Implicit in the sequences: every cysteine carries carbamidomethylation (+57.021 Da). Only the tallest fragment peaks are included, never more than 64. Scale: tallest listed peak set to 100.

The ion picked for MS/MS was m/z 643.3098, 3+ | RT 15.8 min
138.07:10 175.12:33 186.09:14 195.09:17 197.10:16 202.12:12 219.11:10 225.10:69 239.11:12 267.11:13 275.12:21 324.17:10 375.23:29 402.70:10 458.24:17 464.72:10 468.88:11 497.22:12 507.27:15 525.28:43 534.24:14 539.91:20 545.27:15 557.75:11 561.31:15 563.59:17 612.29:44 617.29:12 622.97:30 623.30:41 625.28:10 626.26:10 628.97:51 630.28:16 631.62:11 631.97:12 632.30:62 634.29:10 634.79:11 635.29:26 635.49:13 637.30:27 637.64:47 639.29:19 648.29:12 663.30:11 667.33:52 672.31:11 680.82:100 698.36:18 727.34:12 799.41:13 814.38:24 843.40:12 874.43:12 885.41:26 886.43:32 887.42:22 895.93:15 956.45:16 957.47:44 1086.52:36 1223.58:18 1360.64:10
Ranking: {"HSVSR(+0.98)HHEASTHADISR": "90%"}
Formula: C78H122N30O28
Calculated monoisotopic mass: 1926.9045 Da
Precursor mass error: +1.6 ppm
Explained intensity: 43%
Bonds covered: 12 of 16
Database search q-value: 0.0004
Measured neutral mass: 1926.908 Da
Order not shown by the fragments: S4-R5, H12-D14, I15-S16
Marked peaks: y12^2+ at 680.82, b2 at 225.10, prec-17^3+ at 637.64, y9 at 957.47, y11^2+ at 612.29, y10 at 1086.52, y1 at 175.12, y8 at 886.43, y3 at 375.23, prec-18^3+ at 637.30, int. HH at 275.12, y6 at 698.36, y11 at 1223.58, a2 at 197.10, y16^2+ at 895.93, y7 at 799.41, int. HE at 267.11, int. TH at 239.11, y15-18^2+ at 843.40, b3 at 324.17, y12 at 1360.64

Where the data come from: Sample from Homo sapiens. Sample conditions: material: reconstructed human epidermis. Digestion enzyme: trypsin. Which instrument? Q Exactive HF.